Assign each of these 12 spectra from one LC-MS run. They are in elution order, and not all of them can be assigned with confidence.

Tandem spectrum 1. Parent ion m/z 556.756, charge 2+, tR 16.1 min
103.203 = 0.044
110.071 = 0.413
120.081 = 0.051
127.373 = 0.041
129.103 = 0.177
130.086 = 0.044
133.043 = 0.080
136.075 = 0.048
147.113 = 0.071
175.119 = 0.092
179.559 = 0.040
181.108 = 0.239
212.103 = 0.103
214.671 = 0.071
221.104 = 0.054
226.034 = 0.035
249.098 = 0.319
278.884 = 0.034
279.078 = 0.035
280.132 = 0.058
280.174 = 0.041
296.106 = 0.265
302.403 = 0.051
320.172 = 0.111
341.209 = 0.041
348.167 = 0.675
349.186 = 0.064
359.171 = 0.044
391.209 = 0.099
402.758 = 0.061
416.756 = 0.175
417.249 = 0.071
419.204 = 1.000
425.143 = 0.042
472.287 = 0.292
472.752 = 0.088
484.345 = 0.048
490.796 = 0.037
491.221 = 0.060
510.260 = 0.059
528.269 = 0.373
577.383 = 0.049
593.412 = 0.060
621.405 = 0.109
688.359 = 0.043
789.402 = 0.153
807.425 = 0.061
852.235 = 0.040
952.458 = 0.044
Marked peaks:
175.119	y1 +R
472.287	y4 +PTV
688.359	y6 +TD
789.402	y7 +T
952.458	y8 +Y
425.143	b3 +C[+57.0215]YT
133.043	a1
296.106	a2
136.075	immonium Y
First choice: C[+57.0215]YTTDPTVR
Chance of being right: 80%

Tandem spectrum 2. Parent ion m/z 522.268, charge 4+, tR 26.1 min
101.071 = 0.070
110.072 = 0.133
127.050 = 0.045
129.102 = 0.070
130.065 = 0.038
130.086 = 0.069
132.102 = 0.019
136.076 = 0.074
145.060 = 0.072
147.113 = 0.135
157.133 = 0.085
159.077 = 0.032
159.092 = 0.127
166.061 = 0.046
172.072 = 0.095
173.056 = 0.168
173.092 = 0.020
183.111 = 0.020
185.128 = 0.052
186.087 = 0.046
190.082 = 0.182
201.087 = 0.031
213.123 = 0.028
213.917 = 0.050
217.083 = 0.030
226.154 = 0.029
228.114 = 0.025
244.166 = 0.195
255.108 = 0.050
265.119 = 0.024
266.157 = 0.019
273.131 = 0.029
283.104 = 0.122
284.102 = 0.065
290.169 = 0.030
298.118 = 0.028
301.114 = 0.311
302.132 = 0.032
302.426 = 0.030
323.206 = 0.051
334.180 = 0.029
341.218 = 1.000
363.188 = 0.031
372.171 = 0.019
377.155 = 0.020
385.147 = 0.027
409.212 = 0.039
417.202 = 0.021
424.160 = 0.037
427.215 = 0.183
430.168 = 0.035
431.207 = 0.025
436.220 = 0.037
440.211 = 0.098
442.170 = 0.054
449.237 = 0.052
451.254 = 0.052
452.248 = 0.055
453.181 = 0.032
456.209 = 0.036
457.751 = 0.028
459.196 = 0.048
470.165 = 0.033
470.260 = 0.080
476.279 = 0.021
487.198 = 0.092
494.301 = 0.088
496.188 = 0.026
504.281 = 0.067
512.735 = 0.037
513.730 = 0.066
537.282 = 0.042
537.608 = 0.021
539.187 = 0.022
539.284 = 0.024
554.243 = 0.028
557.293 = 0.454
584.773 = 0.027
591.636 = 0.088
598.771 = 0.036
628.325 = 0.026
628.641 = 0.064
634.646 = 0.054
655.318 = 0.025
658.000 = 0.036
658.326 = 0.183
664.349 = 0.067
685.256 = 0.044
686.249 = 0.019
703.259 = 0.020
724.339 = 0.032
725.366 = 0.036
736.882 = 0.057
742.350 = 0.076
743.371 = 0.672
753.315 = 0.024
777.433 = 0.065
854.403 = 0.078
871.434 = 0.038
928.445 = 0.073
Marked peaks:
147.113	y1 +K
363.188	y3 +SE
476.279	y4 +L
664.349	y6 +ST
777.433	y7 +L
457.751	y8++ +H
736.882	y13++
537.282	y14+++ +H
591.636	y15+++ +Y
634.646	y16+++ +E
658.326	y17+++ +A
185.128	b2 +LA
871.434	b7
436.220	b7++
655.318	b11++
537.608	b14+++ +LST
129.102	y1-H2O
130.086	y1-NH3
173.092	y3-H2O++
449.237	y8-NH3++
854.403	b7-NH3
427.215	b7-H2O++
157.133	a2
110.072	immonium H
136.076	immonium Y
First choice: LAEYHAK[+58.0055]ATEHLSTLSEK
Chance of being right: 70%

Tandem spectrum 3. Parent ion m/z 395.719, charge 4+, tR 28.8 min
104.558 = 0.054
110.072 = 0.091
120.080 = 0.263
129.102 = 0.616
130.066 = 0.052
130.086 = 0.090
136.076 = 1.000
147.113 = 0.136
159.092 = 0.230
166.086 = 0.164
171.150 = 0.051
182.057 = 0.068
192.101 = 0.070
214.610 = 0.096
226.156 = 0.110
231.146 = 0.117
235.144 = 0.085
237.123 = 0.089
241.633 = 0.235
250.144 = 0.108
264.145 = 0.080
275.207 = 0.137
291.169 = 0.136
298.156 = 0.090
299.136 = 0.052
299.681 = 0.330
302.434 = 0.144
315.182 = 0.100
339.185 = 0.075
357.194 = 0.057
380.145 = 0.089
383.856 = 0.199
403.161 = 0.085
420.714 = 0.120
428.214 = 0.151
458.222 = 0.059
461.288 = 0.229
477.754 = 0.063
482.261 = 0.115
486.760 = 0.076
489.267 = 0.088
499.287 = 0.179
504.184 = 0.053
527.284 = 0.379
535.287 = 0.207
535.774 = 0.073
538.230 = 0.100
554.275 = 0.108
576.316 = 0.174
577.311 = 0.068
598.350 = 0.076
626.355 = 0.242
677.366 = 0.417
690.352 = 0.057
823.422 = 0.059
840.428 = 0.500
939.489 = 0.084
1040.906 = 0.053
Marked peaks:
147.113	y1 +K
275.207	y2 +K
461.288	y3 +W
231.146	y3++
576.316	y4 +D
677.366	y5 +T
339.185	y5++
840.428	y6 +Y
420.714	y6++
939.489	y7 +V
489.267	y12+++
129.102	y1-H2O
130.086	y1-NH3
380.145	internal-YTD
403.161	internal-TDW
428.214	internal-PKSD
527.284	internal-PKSDV
626.355	internal-PKSDVV
136.076	immonium Y
159.092	immonium W
First choice: IPKSDVVYTDWKK picked at isotope +1
Chance of being right: 99%
Calculated mass: 1577.8453 Da
From protein: Alpha-1-acid glycoprotein 1 (ORM1, P02763)

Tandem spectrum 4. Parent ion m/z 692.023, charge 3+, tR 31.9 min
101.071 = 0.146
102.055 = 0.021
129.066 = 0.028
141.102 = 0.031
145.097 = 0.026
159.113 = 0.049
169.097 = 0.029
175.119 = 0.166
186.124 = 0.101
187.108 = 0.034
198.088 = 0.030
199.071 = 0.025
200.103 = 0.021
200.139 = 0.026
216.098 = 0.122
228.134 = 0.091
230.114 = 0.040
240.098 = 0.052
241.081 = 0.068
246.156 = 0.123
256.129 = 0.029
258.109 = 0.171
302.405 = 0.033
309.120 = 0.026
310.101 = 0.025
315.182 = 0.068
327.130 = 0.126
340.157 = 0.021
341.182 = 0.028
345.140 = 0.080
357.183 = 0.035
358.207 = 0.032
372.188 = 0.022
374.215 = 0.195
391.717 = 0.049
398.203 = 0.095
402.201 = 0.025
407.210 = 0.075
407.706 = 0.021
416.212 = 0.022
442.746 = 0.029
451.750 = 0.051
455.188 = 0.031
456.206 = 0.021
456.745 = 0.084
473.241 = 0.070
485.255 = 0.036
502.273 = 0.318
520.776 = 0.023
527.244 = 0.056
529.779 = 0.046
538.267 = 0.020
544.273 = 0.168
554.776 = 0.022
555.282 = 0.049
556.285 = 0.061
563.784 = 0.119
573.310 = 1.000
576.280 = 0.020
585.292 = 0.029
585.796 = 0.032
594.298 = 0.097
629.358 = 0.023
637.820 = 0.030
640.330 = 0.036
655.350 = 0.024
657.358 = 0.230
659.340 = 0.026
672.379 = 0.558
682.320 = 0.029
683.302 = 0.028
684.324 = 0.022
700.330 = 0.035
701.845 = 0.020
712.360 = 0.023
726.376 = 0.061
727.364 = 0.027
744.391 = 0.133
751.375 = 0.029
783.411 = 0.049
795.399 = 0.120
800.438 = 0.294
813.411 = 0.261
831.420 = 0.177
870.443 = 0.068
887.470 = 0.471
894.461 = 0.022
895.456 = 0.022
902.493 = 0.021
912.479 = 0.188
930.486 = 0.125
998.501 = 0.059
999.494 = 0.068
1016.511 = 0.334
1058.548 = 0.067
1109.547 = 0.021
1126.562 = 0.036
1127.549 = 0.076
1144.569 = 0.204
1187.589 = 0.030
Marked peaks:
175.119	y1 +R
246.156	y2 +A
374.215	y3 +Q
502.273	y4 +Q
573.310	y5 +A
672.379	y6 +V
800.438	y7 +Q
887.470	y8 +S
1016.511	y9 +E
1144.569	y10 +Q
230.114	b2 +[+57.0215]-TA
358.207	b3 +K
544.273	b5 +DA
657.358	b6 +L
744.391	b7 +S
831.420	b8 +S
416.212	b8++
930.486	b9 +V
1058.548	b10 +Q
529.779	b10++
1187.589	b11 +E
594.298	b11++
637.820	b12++ +S
701.845	b13++ +Q
751.375	b14++ +V
556.285	y5-NH3
655.350	y6-NH3
783.411	y7-NH3
870.443	y8-NH3
998.501	y9-H2O
999.494	y9-NH3
1126.562	y10-H2O
1127.549	y10-NH3
563.784	y10-H2O++
341.182	b3-NH3
456.206	b4-NH3
527.244	b5-NH3
640.330	b6-NH3
726.376	b7-H2O
727.364	b7-NH3
813.411	b8-H2O
407.210	b8-H2O++
912.479	b9-H2O
456.745	b9-H2O++
520.776	b10-H2O++
585.292	b11-H2O++
629.358	a6
902.493	a9
159.113	internal-SV-CO
169.097	internal-SV-H2O
187.108	internal-SV
198.088	internal-SQ-H2O
200.103	internal-AQ
200.139	internal-AK
216.098	internal-SQ
228.134	internal-VQ
240.098	internal-QE-H2O
258.109	internal-QE
327.130	internal-QES-H2O
345.140	internal-QES
402.201	internal-SSVQ
101.071	immonium Q
102.055	immonium E
585.796	b11-H2O++ isotope
First choice: [+57.0215]-TAKDALSSVQESQVAQQAR
Chance of being right: 40%
Competing matches: TAK[+57.0215]DALSSVQESQVAQQAR - 20%

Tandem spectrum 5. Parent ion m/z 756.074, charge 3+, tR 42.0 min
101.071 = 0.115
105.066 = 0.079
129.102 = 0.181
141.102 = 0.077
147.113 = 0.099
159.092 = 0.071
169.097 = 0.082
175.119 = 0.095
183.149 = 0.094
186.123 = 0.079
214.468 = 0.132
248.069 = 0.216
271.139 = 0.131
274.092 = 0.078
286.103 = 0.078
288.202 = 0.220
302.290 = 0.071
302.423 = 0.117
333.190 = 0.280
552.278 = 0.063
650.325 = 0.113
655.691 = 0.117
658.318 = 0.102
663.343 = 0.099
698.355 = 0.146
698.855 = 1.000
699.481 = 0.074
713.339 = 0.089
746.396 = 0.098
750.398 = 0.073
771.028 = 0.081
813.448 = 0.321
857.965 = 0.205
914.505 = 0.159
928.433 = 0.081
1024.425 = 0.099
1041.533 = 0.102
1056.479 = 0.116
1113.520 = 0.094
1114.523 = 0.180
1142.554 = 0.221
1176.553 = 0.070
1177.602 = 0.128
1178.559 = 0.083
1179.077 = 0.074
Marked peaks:
175.119	y1 +R
288.202	y2 +L
813.448	y7
857.965	y15++
914.505	y16++ +L
552.278	b5
663.343	b12++
750.398	prec-NH3+++
First choice: ATEHLSTLSEK[+57.0215]AKPALEDLR
Chance of being right: 25%
Competing matches: ATEHLSTLSEKAK[+57.0215]PALEDLR - 10%

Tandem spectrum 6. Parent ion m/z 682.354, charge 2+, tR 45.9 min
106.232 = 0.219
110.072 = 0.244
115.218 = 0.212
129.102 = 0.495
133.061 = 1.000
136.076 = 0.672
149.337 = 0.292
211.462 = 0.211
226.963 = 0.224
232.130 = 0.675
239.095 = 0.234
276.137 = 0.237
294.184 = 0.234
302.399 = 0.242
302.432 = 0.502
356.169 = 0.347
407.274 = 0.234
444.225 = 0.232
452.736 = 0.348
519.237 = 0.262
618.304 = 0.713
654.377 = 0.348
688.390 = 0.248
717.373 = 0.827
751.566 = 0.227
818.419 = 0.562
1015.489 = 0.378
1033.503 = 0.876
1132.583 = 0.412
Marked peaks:
133.061	y1 +N
232.130	y2 +V
356.169	b3 +FAH
519.237	b4 +Y
618.304	b5 +V
717.373	b6 +V
818.419	b7 +T
1033.503	b9 +SQ
1132.583	b10 +V
444.225	b8-H2O++
1015.489	b9-H2O
110.072	immonium H
136.076	immonium Y
First choice: FAHYVVTSQVVN
Chance of being right: 99%
Calculated mass: 1362.6932 Da
From protein: Inter-alpha-trypsin inhibitor heavy chain H1 (ITIH1, P19827)

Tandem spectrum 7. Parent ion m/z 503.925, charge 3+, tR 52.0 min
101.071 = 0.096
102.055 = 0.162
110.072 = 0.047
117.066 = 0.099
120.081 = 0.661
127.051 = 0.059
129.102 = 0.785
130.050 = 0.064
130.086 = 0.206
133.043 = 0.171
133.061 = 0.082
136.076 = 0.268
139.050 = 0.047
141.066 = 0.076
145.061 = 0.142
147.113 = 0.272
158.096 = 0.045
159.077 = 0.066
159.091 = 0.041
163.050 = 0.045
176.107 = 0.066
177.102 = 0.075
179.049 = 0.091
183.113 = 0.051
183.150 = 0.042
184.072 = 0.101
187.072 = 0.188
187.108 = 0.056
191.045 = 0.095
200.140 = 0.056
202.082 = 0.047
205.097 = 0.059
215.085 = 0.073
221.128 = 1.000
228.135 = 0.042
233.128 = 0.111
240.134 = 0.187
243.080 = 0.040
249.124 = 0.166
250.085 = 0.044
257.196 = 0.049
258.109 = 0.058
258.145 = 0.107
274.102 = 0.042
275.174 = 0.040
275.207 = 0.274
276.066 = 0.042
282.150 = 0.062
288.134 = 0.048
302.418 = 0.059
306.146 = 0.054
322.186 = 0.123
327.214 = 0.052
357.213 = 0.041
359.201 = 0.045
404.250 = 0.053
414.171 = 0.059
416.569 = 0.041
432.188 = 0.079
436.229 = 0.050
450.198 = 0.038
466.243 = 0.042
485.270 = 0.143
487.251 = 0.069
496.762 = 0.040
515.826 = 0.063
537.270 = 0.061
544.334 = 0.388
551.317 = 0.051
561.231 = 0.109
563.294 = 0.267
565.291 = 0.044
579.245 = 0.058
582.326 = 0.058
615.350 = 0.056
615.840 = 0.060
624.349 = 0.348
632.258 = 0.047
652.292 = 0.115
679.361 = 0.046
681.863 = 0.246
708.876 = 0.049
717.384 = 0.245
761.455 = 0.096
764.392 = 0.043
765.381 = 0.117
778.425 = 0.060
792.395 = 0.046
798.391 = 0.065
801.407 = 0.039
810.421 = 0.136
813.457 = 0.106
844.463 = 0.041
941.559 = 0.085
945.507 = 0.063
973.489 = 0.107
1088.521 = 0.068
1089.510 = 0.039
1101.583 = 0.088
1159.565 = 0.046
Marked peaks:
147.113	y1 +K
275.174	y2 +Q
537.270	y4 +DF
652.292	y5 +D
765.381	y6 +L
258.145	b2 +AK[+58.0055]
357.213	b3 +V
485.270	b4 +Q
582.326	b5 +P
973.489	b8 +YLD
487.251	b8++
1088.521	b9 +D
129.102	y1-H2O
130.086	y1-NH3
240.134	b2-H2O
565.291	b5-NH3
945.507	a8
101.071	immonium Q
120.081	immonium F
136.076	immonium Y
First choice: AK[+58.0055]VQPYLDDFQK
Chance of being right: 45%

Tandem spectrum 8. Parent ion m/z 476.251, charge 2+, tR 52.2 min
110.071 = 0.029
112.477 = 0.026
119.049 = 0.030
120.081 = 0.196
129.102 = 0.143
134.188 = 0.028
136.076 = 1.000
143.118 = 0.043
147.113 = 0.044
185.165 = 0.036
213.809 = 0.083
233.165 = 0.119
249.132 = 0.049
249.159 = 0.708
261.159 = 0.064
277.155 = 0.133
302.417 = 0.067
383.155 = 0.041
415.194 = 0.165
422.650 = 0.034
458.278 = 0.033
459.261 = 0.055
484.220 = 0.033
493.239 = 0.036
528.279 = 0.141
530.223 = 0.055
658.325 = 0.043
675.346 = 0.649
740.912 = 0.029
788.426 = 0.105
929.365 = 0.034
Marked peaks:
147.113	y1 +K
261.159	y2 +N
415.194	y4 +N[-17.0265]G
528.279	y5 +L
675.346	y6 +F
788.426	y7 +L
277.155	b2 +YL
129.102	y1-H2O
658.325	y6-NH3
249.159	a2
120.081	immonium F
136.076	immonium Y
First choice: YLFLN[-17.0265]GNK
Chance of being right: 60%
Competing matches: YLFLNGN[-17.0265]K - 10%

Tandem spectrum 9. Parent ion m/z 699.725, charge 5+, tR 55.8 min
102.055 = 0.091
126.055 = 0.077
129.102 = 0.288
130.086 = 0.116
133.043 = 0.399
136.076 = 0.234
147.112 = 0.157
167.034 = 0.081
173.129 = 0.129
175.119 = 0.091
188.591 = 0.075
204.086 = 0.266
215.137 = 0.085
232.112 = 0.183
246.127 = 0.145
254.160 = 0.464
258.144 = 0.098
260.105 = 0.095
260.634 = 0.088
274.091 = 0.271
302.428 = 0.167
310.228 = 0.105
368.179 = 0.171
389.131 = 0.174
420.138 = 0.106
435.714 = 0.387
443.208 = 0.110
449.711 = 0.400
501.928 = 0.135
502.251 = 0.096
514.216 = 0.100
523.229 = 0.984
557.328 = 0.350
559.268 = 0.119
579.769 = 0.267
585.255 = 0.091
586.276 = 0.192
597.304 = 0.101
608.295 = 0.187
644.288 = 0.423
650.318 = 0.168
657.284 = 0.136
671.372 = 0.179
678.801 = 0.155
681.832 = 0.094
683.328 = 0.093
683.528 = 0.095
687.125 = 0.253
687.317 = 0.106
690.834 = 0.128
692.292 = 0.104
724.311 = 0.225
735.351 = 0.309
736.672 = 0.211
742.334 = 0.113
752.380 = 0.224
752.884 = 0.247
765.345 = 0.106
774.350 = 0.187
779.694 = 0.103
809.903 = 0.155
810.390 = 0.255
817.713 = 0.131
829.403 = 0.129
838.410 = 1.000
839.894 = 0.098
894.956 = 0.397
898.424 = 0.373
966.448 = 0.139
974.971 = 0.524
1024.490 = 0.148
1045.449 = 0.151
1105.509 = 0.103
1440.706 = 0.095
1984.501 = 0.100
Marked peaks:
147.112	y1 +K
557.328	y5
752.380	y13++
501.928	y13+++
809.903	y14++ +N[+0.9840]
838.410	y15++ +G
559.268	y15+++
894.956	y16++ +L
974.971	y17++ +C[+57.0215]
650.318	y17+++
1024.490	y18++ +V
683.328	y18+++
736.672	y19+++ +C[+57.0215]
779.694	y20+++ +E
254.160	b2 +RP
260.634	b4++ +HE
735.351	b7 +TGG
368.179	b7++
898.424	b8 +Y
449.711	b8++
1045.449	b9 +M[+15.9949]
523.229	b9++
579.769	b10++ +L
644.288	b11++ +E
724.311	b12++ +C[+57.0215]
129.102	y1-H2O
130.086	y1-NH3
258.144	y2-H2O
829.403	y15-H2O++
966.448	y17-NH3++
502.251	b4-H2O
514.216	b9-H2O++
232.112	internal-C[+57.0215]V-CO
260.105	internal-C[+57.0215]V
420.138	internal-C[+57.0215]VC[+57.0215]
102.055	immonium E
133.043	immonium C(cam)
136.076	immonium Y
752.884	y13++ isotope
First choice: RPHETGGYM[+15.9949]LEC[+57.0215]VC[+57.0215]LGN[+0.9840]GKGEWTC[+57.0215]KPIAEK
Chance of being right: 95%
Calculated mass: 3493.5887 Da
From protein: Fibronectin (FN1, P02751)

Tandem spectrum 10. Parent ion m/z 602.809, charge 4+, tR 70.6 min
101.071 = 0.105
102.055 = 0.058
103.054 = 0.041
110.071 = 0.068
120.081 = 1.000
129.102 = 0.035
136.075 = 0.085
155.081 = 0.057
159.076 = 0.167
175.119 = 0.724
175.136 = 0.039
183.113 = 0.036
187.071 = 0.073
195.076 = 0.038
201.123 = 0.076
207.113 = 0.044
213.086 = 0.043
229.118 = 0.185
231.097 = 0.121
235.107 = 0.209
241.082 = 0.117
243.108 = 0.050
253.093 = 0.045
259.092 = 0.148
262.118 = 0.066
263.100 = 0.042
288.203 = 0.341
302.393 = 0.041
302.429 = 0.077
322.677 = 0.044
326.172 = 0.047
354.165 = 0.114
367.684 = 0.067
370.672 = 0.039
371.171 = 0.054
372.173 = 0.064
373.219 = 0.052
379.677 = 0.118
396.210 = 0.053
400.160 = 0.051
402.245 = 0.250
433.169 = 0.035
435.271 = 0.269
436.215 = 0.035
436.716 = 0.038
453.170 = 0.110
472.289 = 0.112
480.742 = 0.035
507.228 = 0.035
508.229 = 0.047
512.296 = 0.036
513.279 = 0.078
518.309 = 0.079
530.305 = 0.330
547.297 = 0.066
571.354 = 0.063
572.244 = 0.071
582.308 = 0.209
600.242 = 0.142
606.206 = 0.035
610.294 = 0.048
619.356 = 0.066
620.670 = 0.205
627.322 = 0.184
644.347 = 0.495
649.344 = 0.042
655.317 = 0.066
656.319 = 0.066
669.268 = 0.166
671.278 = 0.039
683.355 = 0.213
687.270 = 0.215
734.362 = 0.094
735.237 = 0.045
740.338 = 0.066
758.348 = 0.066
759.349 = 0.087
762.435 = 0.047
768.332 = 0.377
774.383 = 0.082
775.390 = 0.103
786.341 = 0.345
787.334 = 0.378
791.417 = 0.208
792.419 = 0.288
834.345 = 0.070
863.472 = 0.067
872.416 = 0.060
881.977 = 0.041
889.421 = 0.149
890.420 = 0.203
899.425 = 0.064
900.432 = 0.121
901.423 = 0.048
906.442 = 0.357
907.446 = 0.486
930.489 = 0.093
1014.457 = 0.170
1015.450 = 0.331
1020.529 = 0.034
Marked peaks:
175.119	y1 +R
373.219	y3 +TP
472.289	y4 +V
571.354	y5 +V
881.977	y15++
930.489	y16++ +P
620.670	y16+++
644.347	y17+++ +A
187.071	b2 +DA
159.076	a2
101.071	immonium Q
102.055	immonium E
136.075	immonium Y
First choice: DAQYAPGYDK[+57.0215]VKDISEVVTPR
Chance of being right: 15%
Competing matches: DAQYAPGYDKVK[+57.0215]DISEVVTPR - 15%

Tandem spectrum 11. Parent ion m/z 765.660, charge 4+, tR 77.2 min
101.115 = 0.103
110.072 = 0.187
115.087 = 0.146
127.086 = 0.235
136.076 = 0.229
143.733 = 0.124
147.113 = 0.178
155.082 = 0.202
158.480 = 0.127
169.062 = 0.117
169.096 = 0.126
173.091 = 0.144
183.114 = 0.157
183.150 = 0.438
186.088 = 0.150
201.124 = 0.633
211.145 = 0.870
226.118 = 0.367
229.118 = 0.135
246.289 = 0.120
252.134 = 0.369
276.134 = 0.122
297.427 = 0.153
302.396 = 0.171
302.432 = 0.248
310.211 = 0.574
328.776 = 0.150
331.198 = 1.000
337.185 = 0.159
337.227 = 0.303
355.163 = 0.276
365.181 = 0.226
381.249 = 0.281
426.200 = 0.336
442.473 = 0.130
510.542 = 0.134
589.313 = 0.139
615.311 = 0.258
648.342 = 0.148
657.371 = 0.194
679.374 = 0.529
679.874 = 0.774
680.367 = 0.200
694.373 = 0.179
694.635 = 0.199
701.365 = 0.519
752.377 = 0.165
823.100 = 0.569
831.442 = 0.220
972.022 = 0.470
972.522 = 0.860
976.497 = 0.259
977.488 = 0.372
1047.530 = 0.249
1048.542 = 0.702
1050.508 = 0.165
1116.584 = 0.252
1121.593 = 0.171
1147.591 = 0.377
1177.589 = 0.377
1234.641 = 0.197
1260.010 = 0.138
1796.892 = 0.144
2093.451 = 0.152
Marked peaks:
147.113	y1 +K
615.311	y5
752.377	y6 +H
1177.589	y10
589.313	y10++
972.022	y16++
648.342	y16+++
1121.593	y19++ +EAV
823.100	y21+++ +PQ
694.373	y24++++ +PPL
229.118	b2 +EV
976.497	y8-NH3
701.365	y12-H2O++
1048.542	y18-NH3++
365.181	b4-H2O
201.124	a2
252.134	internal-GPP
310.211	internal-VPL
355.163	internal-PQE
381.249	internal-AVPL
426.200	internal-PQEA
110.072	immonium H
972.522	y16++ isotope
First choice: EVGPPLPQEAVPLQK[+57.0215]ELPSLQHPNEQK
Chance of being right: 35%

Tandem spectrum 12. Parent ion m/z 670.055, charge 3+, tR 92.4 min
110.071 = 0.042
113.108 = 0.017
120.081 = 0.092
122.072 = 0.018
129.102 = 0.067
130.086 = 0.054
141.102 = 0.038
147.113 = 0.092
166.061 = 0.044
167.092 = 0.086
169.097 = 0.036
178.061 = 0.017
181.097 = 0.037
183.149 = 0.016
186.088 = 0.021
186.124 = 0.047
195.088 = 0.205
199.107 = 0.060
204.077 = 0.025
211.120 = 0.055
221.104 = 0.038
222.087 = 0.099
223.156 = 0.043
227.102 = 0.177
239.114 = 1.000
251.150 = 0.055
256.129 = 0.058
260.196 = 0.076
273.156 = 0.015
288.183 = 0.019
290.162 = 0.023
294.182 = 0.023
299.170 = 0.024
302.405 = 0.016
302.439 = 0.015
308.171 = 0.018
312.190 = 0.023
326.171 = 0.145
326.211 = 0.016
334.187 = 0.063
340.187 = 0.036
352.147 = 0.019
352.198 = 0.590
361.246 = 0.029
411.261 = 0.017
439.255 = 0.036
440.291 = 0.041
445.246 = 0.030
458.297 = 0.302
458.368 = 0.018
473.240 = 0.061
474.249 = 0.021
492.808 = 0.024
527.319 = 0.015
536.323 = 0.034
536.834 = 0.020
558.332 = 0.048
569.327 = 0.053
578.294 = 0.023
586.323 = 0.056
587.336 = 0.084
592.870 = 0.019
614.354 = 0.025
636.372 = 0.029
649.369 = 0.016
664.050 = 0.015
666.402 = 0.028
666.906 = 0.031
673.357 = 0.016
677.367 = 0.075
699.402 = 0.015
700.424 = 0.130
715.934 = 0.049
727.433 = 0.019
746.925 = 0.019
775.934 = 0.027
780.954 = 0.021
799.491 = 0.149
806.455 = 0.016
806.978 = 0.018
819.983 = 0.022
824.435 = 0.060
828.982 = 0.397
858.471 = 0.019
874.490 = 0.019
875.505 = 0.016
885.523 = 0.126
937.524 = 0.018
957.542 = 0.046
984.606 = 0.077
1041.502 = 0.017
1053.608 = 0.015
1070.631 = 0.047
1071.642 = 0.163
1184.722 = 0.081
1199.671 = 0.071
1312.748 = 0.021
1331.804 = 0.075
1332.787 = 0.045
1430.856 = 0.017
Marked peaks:
147.113	y1 +K
260.196	y2 +L
361.246	y3 +T
458.297	y4 +P
587.336	y5 +E
700.424	y6 +L
799.491	y7 +V
984.606	y8 +K[+57.0215]
492.808	y8++
1071.642	y9 +S
536.323	y9++
1184.722	y10 +L
592.870	y10++
1331.804	y11 +F
666.402	y11++
1430.856	y12 +V
715.934	y12++
828.982	y14++ +PE
885.523	y15++ +L
636.372	y16+++ +H
239.114	b2 +TH
352.198	b3 +L
578.294	b5 +PE
677.367	b6 +V
824.435	b7 +F
937.524	b8 +L
775.934	b13++
129.102	y1-H2O
130.086	y1-NH3
440.291	y4-H2O
569.327	y5-H2O
527.319	y9-H2O++
819.983	y14-H2O++
221.104	b2-H2O
334.187	b3-H2O
211.120	a2
649.369	a6
664.050	prec-H2O+++
181.097	internal-PT-H2O
199.107	internal-PT
223.156	internal-HL-CO
227.102	internal-PE
251.150	internal-HL
273.156	internal-SK[+57.0215]
294.182	internal-PTL-H2O
312.190	internal-PTL
326.171	internal-PEV
340.187	internal-LPE
439.255	internal-LPEV
473.240	internal-PEVF
586.323	internal-PEVFL
673.357	internal-PEVFLS
110.071	immonium H
120.081	immonium F
666.906	y11++ isotope
First choice: THLPEVFLSK[+57.0215]VLEPTLK
Chance of being right: 90%
Calculated mass: 2007.1405 Da
From protein: Vitamin D-binding protein (GC, P02774)

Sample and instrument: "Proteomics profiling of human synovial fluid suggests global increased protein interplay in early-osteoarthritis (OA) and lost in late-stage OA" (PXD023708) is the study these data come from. The sample was taken from Homo sapiens. Sample details: material: synovial fluid; clinical group: knee osteoarthritis. Protease used: trypsin. Setup: Q Exactive HF-X, HCD.